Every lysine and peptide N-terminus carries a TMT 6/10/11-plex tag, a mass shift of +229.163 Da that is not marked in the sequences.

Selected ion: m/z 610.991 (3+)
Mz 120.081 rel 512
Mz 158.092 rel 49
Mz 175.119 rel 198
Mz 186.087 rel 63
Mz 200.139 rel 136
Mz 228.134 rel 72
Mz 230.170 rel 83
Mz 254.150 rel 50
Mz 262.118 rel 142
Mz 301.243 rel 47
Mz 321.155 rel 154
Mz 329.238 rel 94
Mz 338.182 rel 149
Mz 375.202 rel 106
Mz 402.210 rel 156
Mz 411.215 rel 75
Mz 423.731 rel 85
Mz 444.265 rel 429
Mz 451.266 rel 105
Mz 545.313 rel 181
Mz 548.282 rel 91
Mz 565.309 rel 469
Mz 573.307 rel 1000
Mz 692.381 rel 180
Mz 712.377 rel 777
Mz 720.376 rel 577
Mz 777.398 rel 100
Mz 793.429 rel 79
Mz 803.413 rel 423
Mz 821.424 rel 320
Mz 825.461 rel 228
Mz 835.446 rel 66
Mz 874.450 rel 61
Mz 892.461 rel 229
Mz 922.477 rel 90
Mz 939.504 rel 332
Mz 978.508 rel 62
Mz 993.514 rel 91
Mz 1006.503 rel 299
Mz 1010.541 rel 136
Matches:
1) VDEFTANLFNIYR - 0.99
Modifications: only the fixed ones | Calculated monoisotopic mass: 1829.9515 Da | Bonds covered: 12 of 12 | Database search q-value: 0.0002 | Observed mass: 1829.951 Da | Residues the ladder does not order: none
Ion assignments: 175.119 y1, 338.182 y2, 451.266 y3, 565.309 y4, 712.377 y5, 825.461 y6, 939.504 y7, 1010.541 y8, 329.238 b1, 444.265 b2, 573.307 b3, 720.376 b4, 821.424 b5, 892.461 b6, 1006.503 b7, 158.092 y1-NH3, 321.155 y2-NH3, 548.282 y4-NH3, 922.477 y7-NH3, 993.514 y8-NH3, 803.413 b5-H2O, 874.450 b6-H2O, 301.243 a1, 545.313 a3, 692.381 a4, 793.429 a5, 978.508 a7, 186.087 internal AN, 200.139 internal NL-CO, 228.134 internal NL, 262.118 internal FN, 375.202 internal NLF, 120.081 imm. F, 230.170 intact tag

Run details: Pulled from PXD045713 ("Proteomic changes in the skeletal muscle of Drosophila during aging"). The sample originates from Drosophila melanogaster. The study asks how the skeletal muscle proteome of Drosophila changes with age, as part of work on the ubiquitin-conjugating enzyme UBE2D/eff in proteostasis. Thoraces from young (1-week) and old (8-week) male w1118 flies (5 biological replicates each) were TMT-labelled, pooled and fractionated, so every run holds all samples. Sample details: run type: fraction series; strain: w1118; material: thorax (skeletal muscle), male; mixed conditions: age 1 week and 8 weeks; fraction: 10. Proteolytic enzyme: trypsin. Data were collected with HCD fragmentation on Orbitrap Fusion.